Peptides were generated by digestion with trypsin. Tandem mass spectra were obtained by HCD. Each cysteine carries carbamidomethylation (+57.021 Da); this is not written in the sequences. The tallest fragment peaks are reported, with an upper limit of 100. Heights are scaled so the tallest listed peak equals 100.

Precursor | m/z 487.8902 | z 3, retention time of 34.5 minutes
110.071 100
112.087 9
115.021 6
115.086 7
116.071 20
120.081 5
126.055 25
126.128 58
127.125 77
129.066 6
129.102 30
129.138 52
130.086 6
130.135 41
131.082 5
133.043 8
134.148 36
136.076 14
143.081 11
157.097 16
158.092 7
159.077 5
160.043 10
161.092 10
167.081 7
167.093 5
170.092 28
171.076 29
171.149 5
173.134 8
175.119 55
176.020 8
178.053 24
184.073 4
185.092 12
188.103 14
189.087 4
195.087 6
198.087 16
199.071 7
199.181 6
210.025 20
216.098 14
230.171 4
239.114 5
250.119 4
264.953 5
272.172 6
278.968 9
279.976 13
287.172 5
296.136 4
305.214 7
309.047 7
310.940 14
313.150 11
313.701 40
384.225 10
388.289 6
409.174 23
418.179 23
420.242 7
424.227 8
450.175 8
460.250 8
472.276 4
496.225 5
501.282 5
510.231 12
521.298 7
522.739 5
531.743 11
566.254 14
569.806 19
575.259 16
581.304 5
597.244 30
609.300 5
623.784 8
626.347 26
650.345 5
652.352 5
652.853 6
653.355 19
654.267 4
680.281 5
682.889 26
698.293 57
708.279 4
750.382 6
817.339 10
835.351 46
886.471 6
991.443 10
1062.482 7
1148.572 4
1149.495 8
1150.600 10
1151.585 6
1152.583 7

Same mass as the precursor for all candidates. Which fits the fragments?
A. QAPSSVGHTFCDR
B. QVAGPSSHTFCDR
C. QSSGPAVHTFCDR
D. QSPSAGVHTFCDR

Answer: D (QSPSAGVHTFCDR).

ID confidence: 99%
Peak identities:
* 110.071 = imm(H)
* 112.087 = imm(R-NH3)
* 120.081 = imm(F)
* 133.043 = imm(C(cam))
* 158.092 = y1-NH3
* 175.119 = y1
* 188.103 = a2
* 198.087 = b2-H2O
* 199.071 = b2-NH3
* 216.098 = b2
* 313.150 = b3
* 409.174 = y6-H2O^2
* 418.179 = y6^2
* 450.175 = y3
* 496.225 = y8^2
* 510.231 = b6-H2O
* 522.739 = y9-H2O^2
* 531.743 = y9^2
* 566.254 = y10-H2O^2
* 575.259 = y10^2
* 597.244 = y4
* 609.300 = b7-H2O
* 623.784 = y11^2
* 680.281 = y5-H2O
* 698.293 = y5
* 817.339 = y6-H2O
* 835.351 = y6
* 991.443 = y8
* 1062.482 = y9